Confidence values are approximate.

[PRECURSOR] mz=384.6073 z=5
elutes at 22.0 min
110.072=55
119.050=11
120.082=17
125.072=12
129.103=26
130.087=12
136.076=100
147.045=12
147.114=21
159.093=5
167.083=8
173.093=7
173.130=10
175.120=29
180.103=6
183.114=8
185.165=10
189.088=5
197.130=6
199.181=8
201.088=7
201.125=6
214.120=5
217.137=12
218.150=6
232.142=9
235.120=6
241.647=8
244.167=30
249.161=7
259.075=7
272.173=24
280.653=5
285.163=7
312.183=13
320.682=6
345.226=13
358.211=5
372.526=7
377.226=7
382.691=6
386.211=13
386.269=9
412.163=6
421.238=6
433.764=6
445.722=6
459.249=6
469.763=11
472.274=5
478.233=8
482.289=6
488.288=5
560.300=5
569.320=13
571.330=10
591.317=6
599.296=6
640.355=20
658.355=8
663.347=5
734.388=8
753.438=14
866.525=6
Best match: YLMQHGSHVILASHLGR (very high)
Mods: none
Monoisotopic mass: 1917.9996 Da
Matched intensity: 41%
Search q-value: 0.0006
Neutral mass: 1918.000 Da
Order not shown by the fragments: Y1-V9
Peak assignments:
y1	175.120
y2	232.142
y3	345.226
y4	482.289
y4++	241.647
y5	569.320
y5++	285.163
y6	640.355
y6++	320.682
y6+++	214.120
y7	753.438
y7++	377.226
y8	866.525
y8++	433.764
a2	249.161
immonium H	110.072
immonium Y	136.076

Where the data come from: Protease for the digest: trypsin. The experiment used HCD for fragmentation.